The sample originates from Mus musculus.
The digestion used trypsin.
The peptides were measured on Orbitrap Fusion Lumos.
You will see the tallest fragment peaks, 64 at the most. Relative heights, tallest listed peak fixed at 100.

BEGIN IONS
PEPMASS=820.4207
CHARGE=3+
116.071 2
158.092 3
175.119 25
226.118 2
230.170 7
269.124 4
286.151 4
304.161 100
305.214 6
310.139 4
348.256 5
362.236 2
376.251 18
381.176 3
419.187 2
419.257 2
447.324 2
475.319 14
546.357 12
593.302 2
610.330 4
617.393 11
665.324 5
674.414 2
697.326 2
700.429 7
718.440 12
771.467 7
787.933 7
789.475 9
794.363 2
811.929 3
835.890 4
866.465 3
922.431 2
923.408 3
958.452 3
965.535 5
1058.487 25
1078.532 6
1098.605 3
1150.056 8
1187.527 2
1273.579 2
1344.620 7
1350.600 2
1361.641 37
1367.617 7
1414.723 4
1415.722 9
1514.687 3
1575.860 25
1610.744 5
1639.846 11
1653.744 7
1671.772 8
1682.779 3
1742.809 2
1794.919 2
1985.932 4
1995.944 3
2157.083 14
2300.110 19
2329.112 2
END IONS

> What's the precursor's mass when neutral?
That works out to 2458.240 Da: (m/z − 1.00728) × 3.

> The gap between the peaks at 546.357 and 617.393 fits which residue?
A difference of 71.036 is observed; it matches alanine (A), residue mass 71.037.

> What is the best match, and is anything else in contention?
(tmtpro)-AVAATAPPDAPNREEVFDER [99%]

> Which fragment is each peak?
- 158.09: y1-NH3
- 175.12: y1
- 286.15: y2-H2O
- 304.16: y2
- 305.21: tag ion
- 310.14: int PPD
- 348.26: a1
- 376.25: b1
- 381.18: int APPD
- 419.19: y3
- 447.32: a2
- 475.32: b2
- 546.36: b3
- 617.39: b4
- 665.32: y5
- 700.43: b5-H2O
- 718.44: b5
- 771.47: b6-H2O
- 789.48: b6
- 794.36: y6
- 835.89: y14²⁺
- 923.41: y7
- 1098.61: b9
- 1273.58: y10-NH3
- 1344.62: y11-NH3
- 1361.64: y11
- 1653.74: y14-NH3
- 1794.92: b15

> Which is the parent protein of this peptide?
Vinculin (Vcl, Q64727), residues 610 to 629.

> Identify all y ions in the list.
y1, y2, y3, y5, y6, y7, y11 and y14.

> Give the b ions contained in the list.
b1, b2, b3, b4, b5, b6, b9 and b15.

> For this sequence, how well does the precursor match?
The computed m/z is 820.4210; the error is therefore -0.4 ppm.